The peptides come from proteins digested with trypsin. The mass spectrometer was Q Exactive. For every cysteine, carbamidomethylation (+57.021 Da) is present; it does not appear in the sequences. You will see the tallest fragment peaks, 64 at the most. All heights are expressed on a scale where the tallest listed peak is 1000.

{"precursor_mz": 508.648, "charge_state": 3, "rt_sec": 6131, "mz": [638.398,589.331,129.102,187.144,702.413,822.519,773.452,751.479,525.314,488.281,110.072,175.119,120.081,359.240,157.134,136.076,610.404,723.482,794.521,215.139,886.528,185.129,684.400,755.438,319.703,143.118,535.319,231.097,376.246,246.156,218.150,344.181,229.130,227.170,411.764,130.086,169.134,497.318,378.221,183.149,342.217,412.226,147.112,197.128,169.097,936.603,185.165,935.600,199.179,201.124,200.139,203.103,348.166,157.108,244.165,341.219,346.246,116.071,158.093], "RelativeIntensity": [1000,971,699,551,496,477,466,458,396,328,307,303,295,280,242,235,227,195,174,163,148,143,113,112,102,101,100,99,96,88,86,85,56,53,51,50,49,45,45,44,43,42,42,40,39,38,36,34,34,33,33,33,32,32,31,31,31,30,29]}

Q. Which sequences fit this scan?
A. RPASLLLALTELAR
Probability: 99%
Other contenders: none in contention

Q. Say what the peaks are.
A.
638.40  b6
589.33  y5
187.14  int. LT-CO
702.41  y6
822.52  b8
773.45  y7
751.48  b7
525.31  b5
488.28  y4
175.12  y1
359.24  y3
157.13  int. LA-CO
610.40  a6
723.48  a7
794.52  a8
215.14  int. LT
886.53  y8
185.13  int. LA
684.40  y6-H2O
755.44  y7-H2O
319.70  b6²⁺
231.10  int. TE
376.25  b7²⁺
246.16  y2
344.18  int. LTE
229.13  y2-NH3
411.76  b8²⁺
497.32  a5
378.22  y7-H2O²⁺
342.22  y3-NH3
412.23  b4
197.13  int. LT-H2O
169.10  int. PA
936.60  b9+i
935.60  b9
201.12  int. SL
203.10  int. TE-CO
157.11  y1-H2O
158.09  y1-NH3

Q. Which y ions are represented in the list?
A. y1, y2, y3, y4, y5, y6, y7 and y8.

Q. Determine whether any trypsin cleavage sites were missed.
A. None were missed.

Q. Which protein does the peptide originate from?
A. Tetratricopeptide repeat protein (MXAN_6419, Q1CYI0), residues 1272 to 1285.

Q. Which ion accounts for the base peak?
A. m/z 638.398 is labelled b6, which refers to the first 6 residues (RPASLL), charge 1+.